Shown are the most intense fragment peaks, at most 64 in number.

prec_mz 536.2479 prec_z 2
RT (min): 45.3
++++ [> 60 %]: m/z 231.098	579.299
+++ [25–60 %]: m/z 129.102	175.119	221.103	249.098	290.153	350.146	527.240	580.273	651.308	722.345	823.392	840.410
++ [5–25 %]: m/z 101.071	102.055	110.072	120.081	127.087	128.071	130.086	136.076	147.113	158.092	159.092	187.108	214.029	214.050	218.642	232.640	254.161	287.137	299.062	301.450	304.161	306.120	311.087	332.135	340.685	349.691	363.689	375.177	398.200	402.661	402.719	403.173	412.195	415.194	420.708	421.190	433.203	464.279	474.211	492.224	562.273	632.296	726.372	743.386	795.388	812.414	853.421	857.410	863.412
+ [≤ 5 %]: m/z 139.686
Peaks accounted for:
- y1, 175.12
- y2, 304.16
- y3, 433.20
- y4, 580.27
- y5, 651.31
- y6, 722.35
- y7, 823.39
- b2, 249.10
- b3, 350.15
- b5, 492.22
- y1-NH3, 158.09
- y2-NH3, 287.14
- y3-H2O, 415.19
- b3-H2O, 332.14
- b4-H2O, 403.17
- b5-H2O, 474.21
- a2, 221.10
- precursor-H2O 2+, 527.24
- immonium Q, 101.07
- immonium E, 102.06
- immonium H, 110.07
- immonium F, 120.08
Potential peptides: {"(-17.03)-QHTAAFEER": "high"}
Modifications: cyclisation to pyroglutamate on the N-terminus
Molecular formula: C46H66N14O16
Monoisotopic mass: 1070.4781 Da
Error: +2.9 ppm
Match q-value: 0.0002
Observed mass: 1070.481 Da
Order taken from the database: Q1-H2

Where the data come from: Derived from Sus scrofa domesticus. The protease used was trypsin. Acquisition details: instrument Q Exactive HF, fragmentation HCD.